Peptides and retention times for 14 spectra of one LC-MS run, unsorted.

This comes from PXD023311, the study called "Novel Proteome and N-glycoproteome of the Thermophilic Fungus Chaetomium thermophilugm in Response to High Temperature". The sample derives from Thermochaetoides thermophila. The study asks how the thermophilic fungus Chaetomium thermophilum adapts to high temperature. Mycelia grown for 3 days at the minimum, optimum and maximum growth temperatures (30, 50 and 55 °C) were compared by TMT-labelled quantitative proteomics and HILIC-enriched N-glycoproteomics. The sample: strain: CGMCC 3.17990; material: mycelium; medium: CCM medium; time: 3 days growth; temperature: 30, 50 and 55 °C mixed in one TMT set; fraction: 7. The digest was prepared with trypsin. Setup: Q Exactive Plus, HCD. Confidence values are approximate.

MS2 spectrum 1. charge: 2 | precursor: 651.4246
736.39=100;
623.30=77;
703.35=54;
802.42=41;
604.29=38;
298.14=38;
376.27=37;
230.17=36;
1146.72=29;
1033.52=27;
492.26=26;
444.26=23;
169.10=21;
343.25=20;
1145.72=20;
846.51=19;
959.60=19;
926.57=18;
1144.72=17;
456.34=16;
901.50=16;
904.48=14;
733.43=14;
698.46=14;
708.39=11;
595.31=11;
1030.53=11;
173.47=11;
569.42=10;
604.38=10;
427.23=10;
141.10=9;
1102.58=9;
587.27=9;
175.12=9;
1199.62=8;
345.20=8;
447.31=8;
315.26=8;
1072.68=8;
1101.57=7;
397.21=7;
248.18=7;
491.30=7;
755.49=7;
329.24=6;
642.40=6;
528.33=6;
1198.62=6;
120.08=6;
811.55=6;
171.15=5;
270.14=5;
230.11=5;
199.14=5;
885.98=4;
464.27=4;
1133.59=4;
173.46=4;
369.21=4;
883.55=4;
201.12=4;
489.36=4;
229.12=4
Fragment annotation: 230.17 [intact tag] | 315.26 [a1] | 343.25 [b1] | 376.27 [y1] | 456.34 [b2] | 491.30 [y2] | 569.42 [b3] | 604.38 [y3] | 698.46 [b4] | 733.43 [y4] | 811.55 [b5] | 846.51 [y5] | 926.57 [b6] | 959.60 [y6]
Candidate: [TMT6plex]-LLLELDK[TMT6plex] [99%]
RT: 31.1 min

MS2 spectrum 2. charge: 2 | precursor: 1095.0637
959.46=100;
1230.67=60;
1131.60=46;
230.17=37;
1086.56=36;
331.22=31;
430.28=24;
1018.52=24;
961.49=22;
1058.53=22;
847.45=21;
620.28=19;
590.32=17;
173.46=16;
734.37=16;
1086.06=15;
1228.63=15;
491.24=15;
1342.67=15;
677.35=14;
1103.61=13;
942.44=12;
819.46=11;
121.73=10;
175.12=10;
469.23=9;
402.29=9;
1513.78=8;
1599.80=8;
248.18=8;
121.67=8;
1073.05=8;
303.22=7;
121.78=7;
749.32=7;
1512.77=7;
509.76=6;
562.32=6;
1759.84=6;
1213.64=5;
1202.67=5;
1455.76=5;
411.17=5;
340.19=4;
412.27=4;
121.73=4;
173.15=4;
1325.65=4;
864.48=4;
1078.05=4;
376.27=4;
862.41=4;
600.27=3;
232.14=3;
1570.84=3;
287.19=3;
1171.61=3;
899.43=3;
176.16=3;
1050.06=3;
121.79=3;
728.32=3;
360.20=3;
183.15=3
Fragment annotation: 175.12 [y1] | 230.17 [intact tag] | 232.14 [y2] | 303.22 [a1] | 331.22 [b1] | 340.19 [PLE internal] | 360.20 [y3] | 402.29 [a2] | 412.27 [b2-H2O] | 430.28 [b2] | 469.23 [PLEE internal] | 491.24 [y4] | 562.32 [a3] | 590.32 [b3] | 600.27 [PLEEM internal] | 620.28 [y5] | 677.35 [b4] | 728.32 [PLEEMQ internal] | 734.37 [b5] | 749.32 [y6] | 819.46 [a6] | 847.45 [b6] | 862.41 [y7] | 942.44 [y8-NH3] | 959.46 [y8] | 961.49 [b7] | 1018.52 [b8] | 1058.53 [y9] | 1086.06 [parent-H2O++] | 1086.56 [parent-NH3++] | 1103.61 [a9] | 1131.60 [b9] | 1171.61 [y10] | 1202.67 [a10] | 1213.64 [b10-NH3] | 1228.63 [y11] | 1230.67 [b10] | 1325.65 [y12-NH3] | 1342.67 [y12] | 1455.76 [y13] | 1512.77 [y14] | 1513.78 [y14 iso1] | 1599.80 [y15] | 1759.84 [y16]
Candidate: [TMT6plex]-TVC[Carbamidomethyl]SGLNGLVPLEEMQGR [99%]
RT: 29.6 min

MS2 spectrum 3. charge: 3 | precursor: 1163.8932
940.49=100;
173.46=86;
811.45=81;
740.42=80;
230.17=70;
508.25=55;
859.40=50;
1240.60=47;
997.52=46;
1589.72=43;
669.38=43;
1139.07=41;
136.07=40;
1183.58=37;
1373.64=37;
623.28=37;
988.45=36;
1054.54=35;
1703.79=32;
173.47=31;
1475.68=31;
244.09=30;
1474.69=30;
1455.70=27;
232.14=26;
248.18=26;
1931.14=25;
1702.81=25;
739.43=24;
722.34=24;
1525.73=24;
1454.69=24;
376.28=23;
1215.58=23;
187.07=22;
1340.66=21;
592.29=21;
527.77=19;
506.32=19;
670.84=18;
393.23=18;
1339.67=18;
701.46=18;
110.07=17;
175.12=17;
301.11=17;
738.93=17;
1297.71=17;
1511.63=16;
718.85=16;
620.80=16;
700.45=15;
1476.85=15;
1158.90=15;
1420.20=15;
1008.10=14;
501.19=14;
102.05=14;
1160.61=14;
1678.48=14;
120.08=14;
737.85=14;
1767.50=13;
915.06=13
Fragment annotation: 102.05 [imm. E] | 110.07 [imm. H] | 120.08 [imm. F] | 136.07 [imm. Y] | 175.12 [y1] | 187.07 [EG internal] | 230.17 [intact tag] | 232.14 [y2] | 244.09 [EGG internal] | 301.11 [GGEG internal] | 393.23 [b1] | 506.32 [b2] | 508.25 [y4] | 623.28 [y5] | 669.38 [b3] | 722.34 [y6] | 737.85 [y13++] | 740.42 [b4] | 811.45 [b5] | 859.40 [y7] | 940.49 [b6] | 988.45 [y8] | 997.52 [b7] | 1054.54 [b8] | 1183.58 [b9] | 1215.58 [y10] | 1240.60 [b10] | 1339.67 [b11] | 1340.66 [b11 iso1] | 1373.64 [y12] | 1454.69 [b12] | 1455.70 [b12 iso1] | 1474.69 [y13] | 1475.68 [y13 iso1] | 1525.73 [b13] | 1589.72 [y14] | 1702.81 [y15]
Candidate: [TMT6plex]-YLYAAEGGEGVDAYVIDTGTNIEHVDFEGR [99%]
RT: 32.1 min

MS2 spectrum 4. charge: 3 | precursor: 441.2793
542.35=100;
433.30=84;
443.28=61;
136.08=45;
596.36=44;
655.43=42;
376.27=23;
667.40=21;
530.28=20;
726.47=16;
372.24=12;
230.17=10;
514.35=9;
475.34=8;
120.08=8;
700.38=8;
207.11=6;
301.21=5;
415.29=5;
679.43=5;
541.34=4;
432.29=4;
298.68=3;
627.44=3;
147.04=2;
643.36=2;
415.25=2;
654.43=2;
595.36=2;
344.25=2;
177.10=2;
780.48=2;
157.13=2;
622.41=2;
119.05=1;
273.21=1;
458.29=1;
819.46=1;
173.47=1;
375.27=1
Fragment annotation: 136.08 [imm. Y] | 230.17 [intact tag] | 273.21 [a1] | 298.68 [y3++] | 301.21 [b1] | 344.25 [a2] | 372.24 [b2] | 376.27 [y1] | 415.29 [a3] | 433.30 [y2] | 443.28 [b3] | 514.35 [a4] | 542.35 [b4] | 596.36 [y3] | 627.44 [a5] | 655.43 [b5] | 667.40 [y4] | 726.47 [b6] | 780.48 [y5]
Candidate: [TMT6plex]-AAAVLAYGK[TMT6plex] [99%]
RT: 21.0 min

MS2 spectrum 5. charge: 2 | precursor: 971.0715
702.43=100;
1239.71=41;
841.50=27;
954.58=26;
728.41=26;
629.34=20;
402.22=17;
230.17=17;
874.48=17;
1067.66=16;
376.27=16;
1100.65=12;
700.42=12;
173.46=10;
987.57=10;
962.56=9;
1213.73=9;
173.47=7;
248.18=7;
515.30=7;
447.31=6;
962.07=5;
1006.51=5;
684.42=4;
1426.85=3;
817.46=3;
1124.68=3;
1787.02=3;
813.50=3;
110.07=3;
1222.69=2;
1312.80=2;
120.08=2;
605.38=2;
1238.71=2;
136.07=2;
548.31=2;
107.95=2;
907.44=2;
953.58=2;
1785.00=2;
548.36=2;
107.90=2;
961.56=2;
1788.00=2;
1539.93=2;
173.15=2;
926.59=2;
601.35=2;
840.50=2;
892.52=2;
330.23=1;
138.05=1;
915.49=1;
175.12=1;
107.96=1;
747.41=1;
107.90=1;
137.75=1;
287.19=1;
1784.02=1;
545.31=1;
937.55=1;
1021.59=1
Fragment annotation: 230.17 [intact tag] | 287.19 [b1] | 376.27 [y1] | 402.22 [b2] | 447.31 [y2] | 515.30 [b3] | 548.36 [y3] | 601.35 [a4] | 605.38 [y4] | 629.34 [b4] | 684.42 [y5-H2O] | 700.42 [a5] | 702.43 [y5] | 728.41 [b5] | 813.50 [a6] | 817.46 [y6] | 841.50 [b6] | 874.48 [y7] | 926.59 [a7] | 937.55 [b7-NH3] | 954.58 [b7] | 962.07 [parent-H2O++] | 962.56 [parent-NH3++] | 987.57 [y8] | 1067.66 [b8] | 1100.65 [y9] | 1124.68 [b9] | 1213.73 [y10] | 1222.69 [b10-NH3] | 1239.71 [b10] | 1312.80 [y11] | 1426.85 [y12] | 1539.93 [y13]
Candidate: [TMT6plex]-GDINVLLLGDPGTAK[TMT6plex] [99%]
RT: 30.3 min

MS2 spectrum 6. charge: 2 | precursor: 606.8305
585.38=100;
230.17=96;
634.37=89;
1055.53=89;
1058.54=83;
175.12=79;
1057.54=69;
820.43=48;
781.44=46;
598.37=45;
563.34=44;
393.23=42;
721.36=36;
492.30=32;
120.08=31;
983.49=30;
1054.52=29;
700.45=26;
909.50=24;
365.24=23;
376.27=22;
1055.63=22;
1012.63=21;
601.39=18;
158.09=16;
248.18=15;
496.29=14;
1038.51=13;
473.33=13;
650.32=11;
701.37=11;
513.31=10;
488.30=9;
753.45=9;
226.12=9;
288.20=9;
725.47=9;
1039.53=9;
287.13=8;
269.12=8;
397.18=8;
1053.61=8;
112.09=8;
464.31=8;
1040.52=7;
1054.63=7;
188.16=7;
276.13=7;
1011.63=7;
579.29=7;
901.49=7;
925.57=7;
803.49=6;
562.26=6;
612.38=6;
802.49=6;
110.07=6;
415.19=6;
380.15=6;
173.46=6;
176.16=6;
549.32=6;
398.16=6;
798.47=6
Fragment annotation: 112.09 [imm. R-NH3] | 120.08 [imm. F] | 158.09 [y1-NH3] | 175.12 [y1] | 230.17 [intact tag] | 287.13 [y2-NH3] | 365.24 [a1] | 393.23 [b1] | 415.19 [y3-NH3] | 464.31 [a2] | 492.30 [b2] | 562.26 [y4-NH3] | 563.34 [b3] | 579.29 [y4] | 634.37 [b4] | 650.32 [y5] | 721.36 [y6] | 753.45 [a5] | 781.44 [b5] | 820.43 [y7] | 909.50 [b6]
Candidate: [TMT6plex]-YVAAFQER [99%]
RT: 18.4 min

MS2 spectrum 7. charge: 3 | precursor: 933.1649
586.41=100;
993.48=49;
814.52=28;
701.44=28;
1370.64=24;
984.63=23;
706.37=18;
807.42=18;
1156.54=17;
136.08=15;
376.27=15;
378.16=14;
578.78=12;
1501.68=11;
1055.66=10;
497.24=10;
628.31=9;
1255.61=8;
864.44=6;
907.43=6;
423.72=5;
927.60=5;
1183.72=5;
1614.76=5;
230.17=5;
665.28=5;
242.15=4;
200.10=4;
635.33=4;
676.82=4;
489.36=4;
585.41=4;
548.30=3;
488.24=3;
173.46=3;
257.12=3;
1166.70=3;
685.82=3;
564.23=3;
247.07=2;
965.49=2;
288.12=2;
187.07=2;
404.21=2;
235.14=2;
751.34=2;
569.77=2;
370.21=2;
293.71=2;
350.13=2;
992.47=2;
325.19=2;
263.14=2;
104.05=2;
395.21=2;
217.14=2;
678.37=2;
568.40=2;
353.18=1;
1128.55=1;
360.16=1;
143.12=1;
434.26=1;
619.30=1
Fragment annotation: 104.05 [imm. M] | 136.08 [imm. Y] | 187.07 [GE internal] | 200.10 [QA internal] | 230.17 [intact tag] | 235.14 [YV-CO internal] | 242.15 [IQ internal] | 247.07 [DM internal] | 257.12 [QAG internal] | 263.14 [YV internal] | 288.12 [TGE internal] | 293.71 [y3++] | 350.13 [GEY internal] | 360.16 [DMI internal] | 370.21 [IQAG internal] | 376.27 [y1] | 378.16 [YVD internal] | 434.26 [b2] | 489.36 [y2] | 548.30 [b3] | 568.40 [y3-H2O] | 586.41 [y3] | 635.33 [b4] | 678.37 [a5] | 701.44 [y4] | 706.37 [b5] | 807.42 [b6] | 814.52 [y5] | 864.44 [b7] | 927.60 [y6] | 965.49 [a8] | 984.63 [y7] | 993.48 [b8] | 1055.66 [y8] | 1128.55 [a9] | 1156.54 [b9] | 1166.70 [y9-NH3] | 1183.72 [y9] | 1255.61 [b10] | 1370.64 [b11] | 1501.68 [b12] | 1614.76 [b13]
Candidate: [TMT6plex]-GFNSATGEYVDMIQAGILDPLK[TMT6plex] [99%]
RT: 34.9 min

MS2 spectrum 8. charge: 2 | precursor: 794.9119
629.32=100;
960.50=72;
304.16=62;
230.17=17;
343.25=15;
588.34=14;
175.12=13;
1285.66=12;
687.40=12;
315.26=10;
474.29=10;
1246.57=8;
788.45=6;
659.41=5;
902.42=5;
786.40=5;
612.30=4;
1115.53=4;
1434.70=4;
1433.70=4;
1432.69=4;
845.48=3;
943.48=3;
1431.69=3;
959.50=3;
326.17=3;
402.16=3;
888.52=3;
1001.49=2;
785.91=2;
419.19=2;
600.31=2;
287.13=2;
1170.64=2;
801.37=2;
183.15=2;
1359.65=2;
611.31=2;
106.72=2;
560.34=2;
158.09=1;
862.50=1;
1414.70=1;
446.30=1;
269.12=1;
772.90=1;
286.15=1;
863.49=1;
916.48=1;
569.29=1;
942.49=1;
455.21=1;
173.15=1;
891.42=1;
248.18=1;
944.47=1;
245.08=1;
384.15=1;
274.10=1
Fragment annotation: 158.09 [y1-NH3] | 175.12 [y1] | 230.17 [intact tag] | 245.08 [DE internal] | 274.10 [TGD internal] | 286.15 [y2-H2O] | 287.13 [y2-NH3] | 304.16 [y2] | 315.26 [a1] | 326.17 [DPI internal] | 343.25 [b1] | 402.16 [y3-NH3] | 419.19 [y3] | 446.30 [a2] | 455.21 [PIDE internal] | 474.29 [b2] | 560.34 [a3] | 588.34 [b3] | 611.31 [y5-H2O] | 612.30 [y5-NH3] | 629.32 [y5] | 659.41 [a4] | 687.40 [b4] | 785.91 [parent-H2O++] | 786.40 [parent-NH3++] | 788.45 [b5] | 801.37 [y7] | 845.48 [b6] | 902.42 [y8] | 942.49 [b7-H2O] | 943.48 [b7-NH3] | 960.50 [b7] | 1001.49 [y9] | 1115.53 [y10] | 1170.64 [b9] | 1246.57 [y11] | 1285.66 [b10] | 1414.70 [b11]
Candidate: [TMT6plex]-IMNVTGDPIDER [99%]
RT: 22.3 min

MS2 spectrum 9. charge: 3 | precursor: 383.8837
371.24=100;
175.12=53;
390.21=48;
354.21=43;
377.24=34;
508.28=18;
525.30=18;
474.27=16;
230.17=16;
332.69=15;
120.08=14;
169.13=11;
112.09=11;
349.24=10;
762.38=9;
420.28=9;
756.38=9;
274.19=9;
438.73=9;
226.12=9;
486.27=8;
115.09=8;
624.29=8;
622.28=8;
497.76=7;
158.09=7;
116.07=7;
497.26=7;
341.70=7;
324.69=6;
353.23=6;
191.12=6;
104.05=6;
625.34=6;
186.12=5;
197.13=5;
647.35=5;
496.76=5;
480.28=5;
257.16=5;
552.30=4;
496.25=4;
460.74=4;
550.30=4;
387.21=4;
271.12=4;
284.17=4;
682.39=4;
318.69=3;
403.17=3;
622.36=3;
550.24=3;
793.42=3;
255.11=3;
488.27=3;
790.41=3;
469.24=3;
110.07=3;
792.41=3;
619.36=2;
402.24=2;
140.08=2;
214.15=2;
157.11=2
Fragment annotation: 104.05 [imm. M] | 112.09 [imm. R-NH3] | 120.08 [imm. F] | 157.11 [y1-H2O] | 158.09 [y1-NH3] | 169.13 [PV-CO internal] | 175.12 [y1] | 186.12 [y3++] | 197.13 [PV internal] | 230.17 [intact tag] | 257.16 [y2-NH3] | 274.19 [y2] | 332.69 [b3++] | 349.24 [a1] | 353.23 [y3-H2O] | 354.21 [y3-NH3] | 371.24 [y3] | 377.24 [b1] | 387.21 [y6++] | 390.21 [b4++] | 403.17 [MRD internal] | 438.73 [b5++] | 469.24 [y4-NH3] | 480.28 [a2] | 486.27 [y4] | 508.28 [b2] | 625.34 [y5-NH3] | 647.35 [b3-NH3] | 756.38 [y6-NH3] | 762.38 [b4-NH3]
Candidate: [TMT6plex]-FMRDPVR [99%]
RT: 13.9 min

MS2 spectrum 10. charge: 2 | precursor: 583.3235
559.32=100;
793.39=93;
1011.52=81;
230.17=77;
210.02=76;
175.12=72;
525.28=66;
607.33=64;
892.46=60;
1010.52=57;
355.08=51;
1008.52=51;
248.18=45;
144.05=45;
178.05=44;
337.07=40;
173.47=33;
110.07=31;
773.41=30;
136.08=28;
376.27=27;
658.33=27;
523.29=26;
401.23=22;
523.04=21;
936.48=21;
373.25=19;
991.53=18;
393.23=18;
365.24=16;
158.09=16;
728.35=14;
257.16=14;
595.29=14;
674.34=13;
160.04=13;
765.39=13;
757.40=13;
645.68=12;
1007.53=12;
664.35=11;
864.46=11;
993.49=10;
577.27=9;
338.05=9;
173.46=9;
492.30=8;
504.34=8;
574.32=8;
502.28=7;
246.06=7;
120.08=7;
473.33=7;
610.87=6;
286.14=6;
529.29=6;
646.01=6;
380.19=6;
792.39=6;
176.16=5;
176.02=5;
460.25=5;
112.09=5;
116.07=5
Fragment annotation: 112.09 [imm. R-NH3] | 136.08 [imm. Y] | 158.09 [y1-NH3] | 175.12 [y1] | 230.17 [intact tag] | 257.16 [y2-NH3] | 286.14 [GEV internal] | 365.24 [a1] | 373.25 [y3] | 393.23 [b1] | 492.30 [b2] | 559.32 [y5] | 574.32 [parent-H2O++] | 607.33 [b3] | 664.35 [b4] | 674.34 [y6] | 765.39 [a5] | 773.41 [y7] | 793.39 [b5] | 864.46 [a6] | 892.46 [b6] | 991.53 [b7]
Candidate: [TMT6plex]-YVDGEVVR [99%]
RT: 14.6 min

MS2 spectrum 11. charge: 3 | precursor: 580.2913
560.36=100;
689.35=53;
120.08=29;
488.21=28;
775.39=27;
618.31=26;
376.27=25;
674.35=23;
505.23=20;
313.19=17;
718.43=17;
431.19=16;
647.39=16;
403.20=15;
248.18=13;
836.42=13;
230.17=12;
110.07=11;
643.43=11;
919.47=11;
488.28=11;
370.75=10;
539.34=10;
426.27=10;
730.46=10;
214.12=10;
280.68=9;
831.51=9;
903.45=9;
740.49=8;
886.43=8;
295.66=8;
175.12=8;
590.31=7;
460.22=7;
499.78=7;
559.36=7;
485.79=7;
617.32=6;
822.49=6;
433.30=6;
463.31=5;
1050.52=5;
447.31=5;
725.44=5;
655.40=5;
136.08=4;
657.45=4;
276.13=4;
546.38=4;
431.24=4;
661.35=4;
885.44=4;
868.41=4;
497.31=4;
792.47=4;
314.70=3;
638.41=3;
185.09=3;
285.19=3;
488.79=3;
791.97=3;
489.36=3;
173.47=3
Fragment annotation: 120.08 [imm. F] | 175.12 [y1] | 230.17 [intact tag] | 488.28 [y4] | 505.23 [b2] | 590.31 [a3] | 617.32 [y5] | 618.31 [b3] | 661.35 [a4] | 674.35 [y6] | 689.35 [b4] | 775.39 [y7] | 836.42 [b5] | 885.44 [y8-H2O] | 886.43 [y8-NH3] | 903.45 [y8] | 1050.52 [y9]
Candidate: [TMT6plex]-DC[Carbamidomethyl]IAFQTGEALER [99%]
RT: 22.3 min

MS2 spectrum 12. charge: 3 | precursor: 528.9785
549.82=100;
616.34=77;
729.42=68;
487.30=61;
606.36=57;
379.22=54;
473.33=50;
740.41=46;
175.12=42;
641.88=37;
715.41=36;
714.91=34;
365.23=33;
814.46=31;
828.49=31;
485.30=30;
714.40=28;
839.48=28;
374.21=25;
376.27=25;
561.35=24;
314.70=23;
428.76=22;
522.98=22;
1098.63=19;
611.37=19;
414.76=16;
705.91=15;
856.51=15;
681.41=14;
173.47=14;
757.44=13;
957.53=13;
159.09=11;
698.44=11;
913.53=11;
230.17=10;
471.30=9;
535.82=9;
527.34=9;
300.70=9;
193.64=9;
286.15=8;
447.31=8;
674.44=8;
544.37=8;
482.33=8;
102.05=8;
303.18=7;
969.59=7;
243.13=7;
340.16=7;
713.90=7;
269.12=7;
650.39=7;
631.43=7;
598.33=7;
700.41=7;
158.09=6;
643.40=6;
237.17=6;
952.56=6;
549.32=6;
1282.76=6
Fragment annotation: 102.05 [imm. E] | 158.09 [y1-NH3] | 175.12 [y1] | 193.64 [b1++] | 230.17 [intact tag] | 243.13 [LE internal] | 286.15 [y2-NH3] | 303.18 [y2] | 314.70 [b3++] | 374.21 [y3] | 379.22 [b4++] | 428.76 [b5++] | 482.33 [b2-NH3] | 485.30 [b6++] | 487.30 [y4] | 522.98 [parent-H2O+++] | 549.82 [b7++] | 598.33 [y5-H2O] | 606.36 [b8++] | 611.37 [b3-NH3] | 616.34 [y5] | 641.88 [b9++] | 705.91 [b10++] | 729.42 [y6] | 740.41 [b4-NH3] | 757.44 [b4] | 828.49 [y7] | 839.48 [b5-NH3] | 856.51 [b5] | 952.56 [b6-NH3] | 957.53 [y8] | 969.59 [b6] | 1098.63 [b7] | 1282.76 [b9]
Candidate: [TMT6plex]-RLEEVLELAQR [99%]
Probable second peptide in the scan: [TMT6plex]-NVSLGNVLNAK[TMT6plex]/3 at m/z 529.66, with 376.27 [y1] | 447.31 [y2] | 561.35 [y3] | 643.40 [b4] | 674.44 [y4] | 814.46 [b6] | 913.53 [b7]
RT: 25.4 min

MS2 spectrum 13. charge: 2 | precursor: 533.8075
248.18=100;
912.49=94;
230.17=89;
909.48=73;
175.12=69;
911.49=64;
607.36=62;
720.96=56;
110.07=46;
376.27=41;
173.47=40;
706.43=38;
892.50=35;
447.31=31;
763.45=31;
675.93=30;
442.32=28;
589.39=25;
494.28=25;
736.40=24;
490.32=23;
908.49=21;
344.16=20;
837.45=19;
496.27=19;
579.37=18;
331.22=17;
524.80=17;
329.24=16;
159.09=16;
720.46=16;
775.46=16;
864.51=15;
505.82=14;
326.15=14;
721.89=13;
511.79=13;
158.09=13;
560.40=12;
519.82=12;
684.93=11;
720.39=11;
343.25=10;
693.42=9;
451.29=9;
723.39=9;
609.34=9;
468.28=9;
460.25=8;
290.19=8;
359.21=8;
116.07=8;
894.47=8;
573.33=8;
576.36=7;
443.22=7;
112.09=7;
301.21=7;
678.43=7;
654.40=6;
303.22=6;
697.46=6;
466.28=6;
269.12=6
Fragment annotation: 112.09 [imm. R-NH3] | 158.09 [y1-NH3] | 175.12 [y1] | 230.17 [intact tag] | 303.22 [a1] | 331.22 [b1] | 344.16 [y3-NH3] | 443.22 [y4-NH3] | 460.25 [y4] | 466.28 [a2] | 494.28 [b2] | 524.80 [parent-H2O++] | 573.33 [y5] | 579.37 [a3] | 607.36 [b3] | 678.43 [a4] | 706.43 [b4] | 736.40 [y6] | 763.45 [b5] | 864.51 [a6] | 892.50 [b6]
Candidate: [TMT6plex]-TYLVGER [99%]
RT: 15.6 min

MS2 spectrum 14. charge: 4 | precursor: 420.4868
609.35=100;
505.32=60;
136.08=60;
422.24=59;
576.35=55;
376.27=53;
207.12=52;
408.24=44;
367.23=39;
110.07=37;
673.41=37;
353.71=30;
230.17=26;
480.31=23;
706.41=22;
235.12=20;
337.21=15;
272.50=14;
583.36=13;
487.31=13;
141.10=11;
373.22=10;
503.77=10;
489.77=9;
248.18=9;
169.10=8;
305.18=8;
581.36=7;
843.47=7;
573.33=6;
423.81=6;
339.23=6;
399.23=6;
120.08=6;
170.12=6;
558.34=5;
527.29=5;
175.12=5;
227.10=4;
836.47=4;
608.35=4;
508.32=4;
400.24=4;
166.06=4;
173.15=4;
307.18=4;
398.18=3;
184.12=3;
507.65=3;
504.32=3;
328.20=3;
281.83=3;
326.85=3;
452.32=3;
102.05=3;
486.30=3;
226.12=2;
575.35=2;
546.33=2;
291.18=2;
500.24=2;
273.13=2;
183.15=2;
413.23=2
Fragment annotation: 102.05 [imm. E] | 110.07 [imm. H] | 136.08 [imm. Y] | 141.10 [PA-CO internal] | 169.10 [PA internal] | 184.12 [b1++] | 207.12 [PH-CO internal] | 227.10 [EP internal] | 230.17 [intact tag] | 235.12 [PH internal] | 281.83 [b5+++] | 305.18 [b3++] | 328.20 [y4-H2O++] | 337.21 [y4++] | 339.23 [a1] | 353.71 [b4++] | 367.23 [b1] | 376.27 [y1] | 398.18 [PHY internal] | 413.23 [b5-H2O++] | 422.24 [b5++] | 452.32 [a2] | 480.31 [b2] | 487.31 [y2-H2O] | 503.77 [b6++] | 505.32 [y2] | 558.34 [y3-H2O] | 576.35 [y3] | 581.36 [a3] | 609.35 [b3] | 673.41 [y4] | 706.41 [b4] | 836.47 [y5] | 843.47 [b5]
Candidate: [TMT6plex]-HLEPHYPAEK[TMT6plex] [99%]
RT: 11.3 min